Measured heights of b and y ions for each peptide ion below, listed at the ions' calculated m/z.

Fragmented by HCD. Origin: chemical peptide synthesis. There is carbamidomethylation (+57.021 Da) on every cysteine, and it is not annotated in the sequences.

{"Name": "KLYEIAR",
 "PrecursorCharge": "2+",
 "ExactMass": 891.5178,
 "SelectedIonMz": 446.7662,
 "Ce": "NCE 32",
 "mz_array": [764.4301,718.4134,651.3461,647.3763,534.2922,488.2827,405.2496,382.7187,359.2401,326.1767,246.1561,242.1863,175.1190],
 "intensity_array": [612,3,999,5,6,172,14,1,139,7,32,48,116],
 "ann": ["y6","b6","y5","b5","b4","y4","b3","y6^2+","y3","y5^2+","y2","b2","y1"]}

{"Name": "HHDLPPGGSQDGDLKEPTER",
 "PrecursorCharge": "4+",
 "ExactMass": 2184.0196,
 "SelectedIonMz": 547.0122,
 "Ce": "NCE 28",
 "mz_array": [872.4836,793.3763,759.3995,744.8499,716.3392,687.8284,644.3124,631.3046,600.2889,580.2831,561.9289,561.6042,529.2533,522.7697,503.2361,502.2620,449.7119,436.7455,406.1959,380.2034,377.6852,349.1745,300.6481,175.1190],
 "intensity_array": [29,396,32,307,124,37,61,122,366,84,62,86,999,81,145,127,30,106,23,43,41,72,164,44],
 "ann": ["y7","y15^2+","y6","y14^2+","y13^2+","y12^2+","y11^2+","y5","b5","y10^2+","b16^3+","y16^3+","y15^3+","y9^2+","b4","y4","b9^2+","y7^2+","b8^2+","y6^2+","b7^2+","b6^2+","b5^2+","y1"]}

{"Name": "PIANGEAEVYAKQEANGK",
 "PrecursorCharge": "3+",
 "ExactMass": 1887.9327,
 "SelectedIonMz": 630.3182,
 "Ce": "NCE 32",
 "mz_array": [1493.7230,1436.7015,1307.6591,1236.6219,1115.5367,1107.5793,1044.4996,1008.5109,896.4472,881.4363,845.4476,839.9052,804.3867,786.3887,782.3679,774.4105,747.3652,718.8544,686.3488,654.3331,653.3253,646.3155,618.8146,582.2882,554.2933,518.2569,504.7591,453.2456,423.2274,396.2242,389.2143,387.7089,318.1772,282.1812,211.1441,204.1343,195.1108,147.1128],
 "intensity_array": [22,12,93,116,30,197,35,514,217,176,444,999,287,13,300,343,287,60,22,208,121,325,48,133,180,203,150,27,60,105,214,64,175,286,844,385,18,160],
 "ann": ["y14","y13","y12","y11","b11","y10","b10","y9","y17^2+","b9","y8","y16^2+","y15^2+","b15^2+","b8","y7","y14^2+","y13^2+","b13^2+","y12^2+","b7","y6","y11^2+","b6","y10^2+","y5","y9^2+","b5","y8^2+","b4","y4","y7^2+","y3","b3","b2","y2","y4^2+","y1"]}

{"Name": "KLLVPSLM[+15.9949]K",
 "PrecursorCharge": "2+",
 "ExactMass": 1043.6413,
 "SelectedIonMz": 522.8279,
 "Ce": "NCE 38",
 "mz_array": [916.5536,803.4695,751.5076,690.3855,638.4236,591.3171,494.2643,454.3388,407.2323,355.2704,296.1622,294.1482,242.1863,147.1128],
 "intensity_array": [48,113,48,145,48,999,84,142,113,95,18,292,115,110],
 "ann": ["y8","y7","b7","y6","b6","y5","y4","b4","y3","b3","y5^2+","y2","b2","y1"]}

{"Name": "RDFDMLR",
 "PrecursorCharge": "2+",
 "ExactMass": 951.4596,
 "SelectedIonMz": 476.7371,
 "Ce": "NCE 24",
 "mz_array": [796.3658,778.3552,681.3389,665.2712,534.2307,419.2435,288.2030,272.1353,175.1190],
 "intensity_array": [165,374,147,263,980,999,19,104,421],
 "ann": ["y6","b6","y5","b5","b4","y3","y2","b2","y1"]}

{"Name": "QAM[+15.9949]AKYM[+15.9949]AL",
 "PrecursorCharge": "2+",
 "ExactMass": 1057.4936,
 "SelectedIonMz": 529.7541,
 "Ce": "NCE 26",
 "mz_array": [930.4423,927.4063,859.4052,856.3692,712.3698,709.3338,641.3327,546.2704,513.2377,465.7248,464.2068,430.2062,428.6882,418.1755,350.1744,347.1384,203.1390,200.1030,132.1019],
 "intensity_array": [223,75,808,130,808,52,470,36,321,136,596,211,132,45,191,133,999,454,718],
 "ann": ["y8","b8","y7","b7","y6","b6","y5","b5","y4","y8^2+","b8^2+","y7^2+","b7^2+","b4","y3","b3","y2","b2","y1"]}

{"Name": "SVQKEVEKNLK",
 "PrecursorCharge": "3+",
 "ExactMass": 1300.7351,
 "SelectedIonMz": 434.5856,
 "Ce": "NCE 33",
 "mz_array": [987.5833,859.4883,800.4149,730.4457,671.3723,631.3774,607.8588,578.3220,572.3038,558.3246,521.7800,502.3347,494.2953,443.2613,430.2478,374.2398,365.7265,315.1663,286.6556,260.1969,251.6710,187.1077,147.1128],
 "intensity_array": [175,999,26,740,102,982,149,67,365,473,105,816,842,72,93,799,103,141,31,425,54,757,930],
 "ann": ["y8","y7","b7","y6","b6","y5","y10^2+","b10^2+","b5","y9^2+","b9^2+","y4","y8^2+","b4","y7^2+","y3","y6^2+","b3","b5^2+","y2","y4^2+","b2","y1"]}

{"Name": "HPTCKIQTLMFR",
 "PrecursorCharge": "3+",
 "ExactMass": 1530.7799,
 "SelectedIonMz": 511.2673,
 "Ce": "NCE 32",
 "mz_array": [1297.6755,1196.6278,1036.5972,908.5023,865.4349,795.4182,737.3763,697.8678,679.3414,667.3596,649.3414,624.2922,598.8176,566.3119,540.2869,518.8022,496.1973,453.2278,369.1918,334.1834,322.1874,312.6497,235.1190,175.1190],
 "intensity_array": [45,109,203,588,31,999,39,830,30,869,391,77,250,401,34,94,140,411,64,32,119,41,760,345],
 "ann": ["y10","y9","y8","y7","b7","y6","b6","y11^2+","b11^2+","y5","y10^2+","b5","y9^2+","y4","b9^2+","y8^2+","b4","y3","b6^2+","y5^2+","y2","b5^2+","b2","y1"]}

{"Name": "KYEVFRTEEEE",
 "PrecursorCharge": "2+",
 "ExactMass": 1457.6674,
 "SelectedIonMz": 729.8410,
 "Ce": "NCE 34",
 "mz_array": [1330.5797,1311.6216,1182.5790,1167.5165,1053.5364,1038.4739,939.4054,924.4938,823.4461,792.3370,667.3450,656.3144,636.2359,591.7931,535.1882,527.2719,520.2766,462.7505,421.2082,412.2267,406.1456,292.1656,277.1030,148.0604],
 "intensity_array": [547,21,64,999,66,599,471,11,49,218,21,135,19,117,9,62,69,8,166,14,19,265,53,313],
 "ann": ["y10","b10","b9","y9","b8","y8","y7","b7","b6","y6","b5","b10^2+","y5","b9^2+","y4","b8^2+","b4","b7^2+","b3","b6^2+","y3","b2","y2","y1"]}